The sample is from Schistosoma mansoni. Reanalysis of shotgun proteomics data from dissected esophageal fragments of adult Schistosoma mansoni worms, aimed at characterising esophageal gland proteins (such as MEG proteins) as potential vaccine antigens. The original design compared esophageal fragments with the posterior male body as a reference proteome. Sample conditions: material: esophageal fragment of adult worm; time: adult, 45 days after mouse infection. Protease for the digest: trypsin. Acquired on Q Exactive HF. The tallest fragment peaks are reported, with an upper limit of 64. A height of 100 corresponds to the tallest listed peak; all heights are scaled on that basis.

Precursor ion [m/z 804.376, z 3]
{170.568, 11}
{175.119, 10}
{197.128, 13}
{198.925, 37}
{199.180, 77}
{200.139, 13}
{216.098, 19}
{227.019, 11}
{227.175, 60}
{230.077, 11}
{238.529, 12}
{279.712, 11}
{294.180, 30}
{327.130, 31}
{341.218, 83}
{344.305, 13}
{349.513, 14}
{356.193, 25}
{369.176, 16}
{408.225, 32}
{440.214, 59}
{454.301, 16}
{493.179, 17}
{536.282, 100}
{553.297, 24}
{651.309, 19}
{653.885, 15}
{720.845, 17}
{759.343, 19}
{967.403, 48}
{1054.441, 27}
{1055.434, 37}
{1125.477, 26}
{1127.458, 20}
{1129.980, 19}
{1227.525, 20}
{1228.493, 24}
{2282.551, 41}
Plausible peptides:
1) IINLQNDC(+57.02)TLTASSDNDGANFK (prob. 99%)
PTMs: carbamidomethylation on C8; Chemical formula: C99H159N29O39S; Monoisotopic mass: 2410.1071 Da; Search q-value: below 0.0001; Precursor neutral mass: 2410.106 Da; Order not shown by the fragments: Q5-T11, S14-N16, G18-A19, F21-K22
Explained peaks: 199.180 is a2; 227.175 is b2; 230.077 is ND internal; 294.180 is y2; 341.218 is b3; 356.193 is NLQ internal; 408.225 is y3; 454.301 is b4; 536.282 is y5; 651.309 is y6; 967.403 is y9; 1054.441 is y10; 1125.477 is y11